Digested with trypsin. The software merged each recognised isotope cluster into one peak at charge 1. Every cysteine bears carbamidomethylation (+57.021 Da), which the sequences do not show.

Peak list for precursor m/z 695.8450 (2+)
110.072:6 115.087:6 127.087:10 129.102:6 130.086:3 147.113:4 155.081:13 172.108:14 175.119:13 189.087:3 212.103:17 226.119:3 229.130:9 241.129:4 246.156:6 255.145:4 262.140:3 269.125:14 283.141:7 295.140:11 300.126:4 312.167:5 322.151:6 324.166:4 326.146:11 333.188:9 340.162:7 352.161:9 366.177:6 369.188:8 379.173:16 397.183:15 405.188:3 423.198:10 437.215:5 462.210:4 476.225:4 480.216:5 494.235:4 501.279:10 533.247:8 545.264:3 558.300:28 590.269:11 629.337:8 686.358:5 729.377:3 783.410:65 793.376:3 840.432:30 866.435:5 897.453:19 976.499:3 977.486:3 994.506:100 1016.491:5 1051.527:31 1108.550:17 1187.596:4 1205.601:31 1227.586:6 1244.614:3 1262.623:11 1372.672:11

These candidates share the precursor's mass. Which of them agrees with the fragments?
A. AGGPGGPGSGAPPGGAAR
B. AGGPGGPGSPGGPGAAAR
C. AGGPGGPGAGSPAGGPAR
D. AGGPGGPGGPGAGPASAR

D, that is, AGGPGGPGGPGAGPASAR. Totals of matched b and y ions: 13 for A, 13 for B, 13 for C and 19 for D.

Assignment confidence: high
Labelled peaks:
- 127.087: int. GP-CO
- 155.081: int. GP
- 175.119: y1+
- 212.103: int. GGP
- 226.119: int. PGA
- 229.130: y2-NH3+
- 246.156: y2+
- 255.145: a4+
- 269.125: int. GGPG
- 283.141: b4+
- 312.167: a5+
- 322.151: b5-H2O+
- 333.188: y3+
- 340.162: b5+
- 366.177: int. PGGPG
- 369.188: a6+
- 379.173: b6-H2O+
- 397.183: b6+
- 423.198: int. PGGPGG
- 437.215: int. PGGPGA
- 476.225: b7-H2O+
- 494.235: b7+
- 501.279: y5+
- 533.247: b8-H2O+
- 558.300: y6+
- 590.269: b9-H2O+
- 629.337: y7+
- 686.358: y8+
- 783.410: y9+
- 840.432: y10+
- 897.453: y11+
- 976.499: y12-H2O+
- 977.486: y12-NH3+
- 994.506: y12+
- 1051.527: y13+
- 1108.550: y14+
- 1187.596: y15-H2O+
- 1205.601: y15+
- 1244.614: y16-H2O+
- 1262.623: y16+